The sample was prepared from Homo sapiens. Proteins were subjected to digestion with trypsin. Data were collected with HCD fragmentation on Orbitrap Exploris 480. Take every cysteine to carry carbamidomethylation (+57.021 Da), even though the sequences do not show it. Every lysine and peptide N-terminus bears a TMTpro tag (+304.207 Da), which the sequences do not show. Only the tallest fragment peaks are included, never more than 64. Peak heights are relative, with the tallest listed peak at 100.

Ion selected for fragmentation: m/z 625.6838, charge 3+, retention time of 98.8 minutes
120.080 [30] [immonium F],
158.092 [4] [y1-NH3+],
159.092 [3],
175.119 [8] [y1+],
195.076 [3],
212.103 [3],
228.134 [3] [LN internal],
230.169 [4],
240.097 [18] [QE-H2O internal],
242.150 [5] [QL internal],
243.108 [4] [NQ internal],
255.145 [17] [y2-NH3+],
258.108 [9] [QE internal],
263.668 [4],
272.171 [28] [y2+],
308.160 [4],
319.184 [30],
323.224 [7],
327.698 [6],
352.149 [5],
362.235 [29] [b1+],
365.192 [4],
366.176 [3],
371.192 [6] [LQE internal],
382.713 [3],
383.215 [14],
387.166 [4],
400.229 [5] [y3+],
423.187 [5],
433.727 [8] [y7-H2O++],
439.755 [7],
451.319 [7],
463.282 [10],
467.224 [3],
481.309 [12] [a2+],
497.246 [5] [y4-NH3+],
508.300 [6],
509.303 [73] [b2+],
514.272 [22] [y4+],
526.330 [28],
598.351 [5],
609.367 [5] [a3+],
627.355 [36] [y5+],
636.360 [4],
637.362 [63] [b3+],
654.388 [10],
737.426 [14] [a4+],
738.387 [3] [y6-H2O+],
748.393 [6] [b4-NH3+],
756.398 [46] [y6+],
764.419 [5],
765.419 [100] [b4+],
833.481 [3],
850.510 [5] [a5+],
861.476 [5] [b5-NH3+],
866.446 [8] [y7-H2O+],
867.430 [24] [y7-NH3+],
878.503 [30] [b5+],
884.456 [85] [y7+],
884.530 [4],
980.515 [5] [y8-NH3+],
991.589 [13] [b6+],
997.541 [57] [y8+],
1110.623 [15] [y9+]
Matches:
- GFQQLLQELNQPR, probability 0.99
Monoisotopic mass: 1874.0335 Da
Mass error: -2.1 ppm
Explained intensity: 80%
Protein match: Plasma serine protease inhibitor (SERPINA5, P05154)
Protein positions: 110-122
Organism: Homo sapiens
Neutral mass: 1874.030 Da
Order not shown by the fragments: none